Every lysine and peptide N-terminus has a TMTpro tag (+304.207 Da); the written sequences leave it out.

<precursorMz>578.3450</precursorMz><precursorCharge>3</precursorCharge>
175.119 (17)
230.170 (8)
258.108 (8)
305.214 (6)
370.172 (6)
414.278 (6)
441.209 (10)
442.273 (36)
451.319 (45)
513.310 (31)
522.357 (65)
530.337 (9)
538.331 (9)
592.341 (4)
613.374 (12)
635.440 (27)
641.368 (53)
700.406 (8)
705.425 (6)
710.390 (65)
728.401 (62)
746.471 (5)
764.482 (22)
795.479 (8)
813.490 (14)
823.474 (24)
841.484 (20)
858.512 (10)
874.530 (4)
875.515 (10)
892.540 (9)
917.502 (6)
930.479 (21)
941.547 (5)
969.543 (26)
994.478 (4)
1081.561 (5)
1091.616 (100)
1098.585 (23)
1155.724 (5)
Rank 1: HAQSLQELAK
ID confidence: 99%
PTMs: only the fixed ones
Elemental formula: C64[13C]14H131N17[15N]4O22
Mass error: +0.2 ppm
Intensity explained: 73%
Backbone bonds with an ion: 9 of 9
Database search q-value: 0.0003
Protein match: Laminin subunit alpha-3 (Lama3, Q61789)
Protein's organism: Mus musculus
Neutral mass: 1732.013 Da
Residues whose order the peaks leave open: none
Assignments:
258.108  int QE
305.214  cleaved tag
414.278  a1
442.273  b1
451.319  y1
513.310  b2
522.357  y2
613.374  a3
635.440  y3
641.368  b3
700.406  a4
710.390  b4-H2O
728.401  b4
746.471  y4-H2O
764.482  y4
813.490  a5
823.474  b5-H2O
841.484  b5
874.530  y5-H2O
875.515  y5-NH3
892.540  y5
941.547  a6
969.543  b6
1081.561  b7-NH3
1098.585  b7

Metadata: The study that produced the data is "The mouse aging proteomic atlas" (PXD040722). Organism: Mus musculus. Recorded for this sample: strain: C57BL/6J; genotype: wild type; mixed in run: ages 6, 15, 24 and 30 months. Proteolysis: trypsin. Instrument | Orbitrap Fusion Lumos.